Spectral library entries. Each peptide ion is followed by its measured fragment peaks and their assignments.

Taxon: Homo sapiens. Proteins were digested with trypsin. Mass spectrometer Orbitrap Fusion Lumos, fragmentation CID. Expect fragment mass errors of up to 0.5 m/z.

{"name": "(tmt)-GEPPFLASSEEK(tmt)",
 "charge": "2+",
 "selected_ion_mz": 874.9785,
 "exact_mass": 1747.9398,
 "MZ": [287.25,376.27,388.22,416.24,487.29,499.21,505.34,513.20,629.52,634.40,635.61,664.64,665.32,667.36,674.21,721.36,724.72,729.34,757.41,773.96,775.38,779.08,784.46,795.83,796.87,797.91,808.43,821.51,823.53,829.49,834.56,839.33,842.53,843.22,844.33,851.08,853.78,857.05,858.59,860.76,861.55,864.43,865.95,879.52,887.54,889.50,941.51,992.56,1139.52,1236.64,1244.70,1315.63,1333.75,1334.65,1373.67,1374.67,1391.63,1519.74,1576.82,1590.81,1591.78,1592.80,1593.80,1594.82],
 "ab": [0.02,0.15,0.15,0.47,0.03,0.02,0.09,0.03,0.02,0.05,0.02,0.05,0.02,0.61,0.03,0.04,0.05,0.05,0.10,0.03,0.03,0.02,0.03,0.06,0.03,0.04,0.15,0.03,0.03,0.04,0.03,0.03,0.09,0.10,0.07,0.02,0.06,0.05,0.06,0.05,0.02,0.02,0.17,0.08,0.04,0.04,0.07,0.10,0.03,0.06,0.09,0.06,1.00,0.07,0.10,0.03,0.03,0.06,0.03,0.12,0.13,0.04,0.07,0.08],
 "ion": ["b1","y1","a2","b2","y2-H2O","","y2","b3","","y3","","","","y10^2+","","y4","","a5","b5","","","","","","","","y5","","","","","","a6","","","","","","","","","","prec-H2O^2+","y6","","","b7","y7","","y9","b10","y10-H2O","y10","y10 isotope","b11","b11 isotope","","","","","","","",""]}
Conf.: very high

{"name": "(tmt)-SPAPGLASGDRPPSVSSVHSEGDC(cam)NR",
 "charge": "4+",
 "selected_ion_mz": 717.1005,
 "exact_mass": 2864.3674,
 "MZ": [317.21,376.94,412.40,449.20,450.19,479.03,485.33,488.02,589.69,595.75,619.87,620.47,621.27,622.30,639.35,640.37,668.25,677.58,696.44,700.28,704.19,706.57,708.73,743.15,743.77,749.52,750.32,751.36,752.42,761.18,768.64,789.05,795.00,801.06,807.04,810.48,811.15,814.81,837.37,838.36,839.34,845.02,851.04,853.80,854.59,883.33,888.31,889.14,897.33,898.16,904.27,932.75,933.51,937.78,938.51,946.86,947.57,974.40,975.38,976.36,1022.59,1058.10,1082.57,1083.56],
 "ab": [0.07,0.12,0.07,0.25,0.09,0.27,0.14,0.36,0.11,0.22,0.09,0.12,0.28,0.11,0.16,0.10,0.11,0.53,0.14,0.14,0.08,0.27,0.30,0.07,0.13,0.17,0.23,0.16,0.16,0.09,0.08,0.08,0.21,0.18,0.44,0.09,0.08,0.11,0.64,0.44,0.18,0.11,0.15,0.10,0.07,0.09,0.31,0.19,0.47,0.40,0.07,0.24,0.22,0.15,0.10,1.00,0.86,0.24,0.20,0.09,0.15,0.13,0.09,0.09],
 "ion": ["b1","","b7^2+","y3","y3 isotope","","b3","y8^2+","","","b11^2+","","y5","y5 isotope","b5","","","","","","","","","","","","y6","","b6","","","","","","","","","","y7","y7 isotope","","","","","","","","","b17^2+","","","","","","","b18^2+","","y8","","","","","b10",""]}
Conf.: very high

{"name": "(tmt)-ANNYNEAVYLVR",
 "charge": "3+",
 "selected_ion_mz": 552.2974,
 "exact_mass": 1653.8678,
 "MZ": [175.08,226.12,244.08,249.22,257.18,274.14,275.35,277.25,315.31,325.27,332.76,346.75,360.80,376.32,387.30,395.14,403.86,415.36,425.32,451.34,454.28,459.69,464.40,468.29,473.28,481.33,482.32,485.93,495.26,503.82,505.32,529.37,530.90,532.29,533.34,534.39,535.80,540.87,543.33,544.71,546.40,626.22,634.77,635.46,640.28,649.44,650.38,682.88,691.37,692.32,693.21,720.50,721.48,740.90,741.55,806.46,849.54,935.47,963.55,964.56,989.48,990.50,1006.55,1105.57],
 "ab": [0.06,0.02,0.06,0.03,0.05,0.13,0.02,0.05,0.04,0.03,0.08,0.10,0.03,0.05,0.16,0.05,0.14,0.02,0.02,0.02,0.02,0.14,0.02,0.92,0.05,0.04,0.10,0.02,0.23,1.00,0.03,0.24,0.07,0.04,0.14,0.04,0.09,0.09,0.14,0.06,0.06,0.02,0.23,0.04,0.02,0.46,0.05,0.02,0.22,0.26,0.05,0.35,0.04,0.11,0.03,0.06,0.13,0.05,0.16,0.02,0.12,0.02,0.15,0.02],
 "ion": ["y1","","","","y2-NH3","y2","","","","y5^2+","","b4^2+","y6^2+","","y3","","b5^2+","b2","y7^2+","","","","","b6^2+","y8-H2O^2+","","y8^2+","","","b7^2+","","b3","","","y4-NH3","y4-NH3 isotope","","","","","","","b9^2+","","","y5","y5 isotope","","b10^2+","b4","b4 isotope","y6","y6 isotope","b11^2+","","b5","y7","b6","y8","y8 isotope","b7-NH3","b7-NH3 isotope","b7","b8"]}
Conf.: very high

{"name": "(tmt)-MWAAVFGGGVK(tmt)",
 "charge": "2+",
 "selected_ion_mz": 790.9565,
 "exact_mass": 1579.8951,
 "MZ": [230.15,333.22,361.20,376.31,377.33,475.33,488.36,489.46,519.36,532.44,544.38,547.35,548.33,589.47,590.46,618.46,619.40,646.48,647.50,668.45,689.44,690.44,705.52,725.51,728.45,735.90,744.75,754.02,760.53,761.46,764.23,768.03,770.15,782.52,820.57,823.13,824.52,838.59,853.08,886.48,892.55,893.58,915.06,930.24,935.57,936.56,963.67,964.66,992.62,993.63,1034.69,1035.71,1106.73,1107.73,1206.72,1220.73,1221.76,1352.82,1397.77,1423.84,1424.83,1425.81,1426.83,1427.84],
 "ab": [0.07,0.08,0.23,0.34,0.08,0.07,0.06,0.10,0.07,0.10,0.08,0.26,0.15,0.18,0.13,0.32,0.23,0.43,0.24,0.08,0.74,0.64,0.06,0.42,0.16,0.09,0.06,0.12,0.10,0.11,0.09,0.19,1.00,0.13,0.17,0.07,0.13,0.15,0.07,0.08,0.31,0.29,0.07,0.20,0.16,0.26,0.21,0.32,0.06,0.12,0.17,0.31,0.06,0.12,0.18,0.10,0.44,0.14,0.07,0.24,0.21,0.08,0.15,0.13],
 "ion": ["","a1","b1","y1","y1 isotope","y2","","","a2","y3","","b2","","y4","","b3","","y5","","","b4","","","","","","","","a5","","","","","","","","","","","","y7","","","","b6","","y8","","b7","","y9","","b9","","","y10","","","","","","","",""]}
Conf.: very high

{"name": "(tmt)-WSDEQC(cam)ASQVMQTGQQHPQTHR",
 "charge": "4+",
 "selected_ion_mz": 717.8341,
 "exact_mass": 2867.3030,
 "MZ": [374.39,438.20,446.65,472.71,473.31,508.47,509.49,516.66,518.51,544.80,545.42,553.96,588.59,595.39,595.99,597.28,597.94,606.20,612.35,618.39,638.39,639.39,650.72,651.37,652.30,652.91,659.66,661.30,661.96,665.62,702.33,704.95,709.37,710.96,725.21,747.40,748.36,765.71,774.39,775.05,776.48,811.37,829.75,830.46,838.34,839.00,873.16,874.03,875.44,876.46,881.93,882.54,890.80,891.49,908.78,917.39,918.05,944.45,988.80,997.79,1035.49,1036.45,1106.48,1107.49],
 "ab": [0.09,0.12,0.10,0.27,0.15,0.86,0.10,0.09,0.54,0.39,0.32,0.84,0.49,0.32,0.23,0.35,0.24,0.10,0.09,0.20,0.38,0.12,0.17,0.14,0.19,0.14,0.66,0.13,0.11,0.20,0.45,0.08,0.27,0.13,0.45,0.20,0.09,0.11,0.52,1.00,0.14,0.09,0.09,0.10,0.19,0.43,0.14,0.11,0.29,0.15,0.44,0.90,0.09,0.28,0.11,0.19,0.43,0.09,0.09,0.36,0.15,0.09,0.22,0.14],
 "ion": ["","","","","","","","","","","","","y15^3+","y10^2+","","","","","","b3","y5","y5 isotope","","","","","y11^2+","","","y17^3+","","","","","y12^2+","b4","b4 isotope","","y13^2+","","b11^2+","","","","y14^2+","","","","b5","b5 isotope","y15^2+","","","","","y16^2+","","","","y17^2+","b6","b6 isotope","b7","b7 isotope"]}
Conf.: very high